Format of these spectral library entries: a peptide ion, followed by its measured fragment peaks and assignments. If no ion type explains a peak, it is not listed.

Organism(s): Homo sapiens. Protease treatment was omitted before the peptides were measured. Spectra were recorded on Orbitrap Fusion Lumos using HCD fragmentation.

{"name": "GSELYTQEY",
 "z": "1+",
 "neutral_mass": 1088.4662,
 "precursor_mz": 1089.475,
 "peaks": [[136.08,47,"imm. Y"],[145.06,31,"b2"],[182.08,56,"y1"],[274.10,100,"b3"],[293.11,49,"y2-H2O"],[311.12,16,"y2"],[312.16,19,"SEL-H2O internal"],[330.17,20,"SEL internal"],[359.16,52,"TQE internal"],[359.19,25,"a4"],[369.18,25,"b4-H2O"],[387.19,56,"b4"],[421.17,57,"y3-H2O"],[522.22,31,"y4-H2O"],[523.20,14,"y4-NH3"],[532.24,21,"b5-H2O"],[633.29,29,"b6-H2O"],[651.30,17,"b6"]]}
Reliability: 99%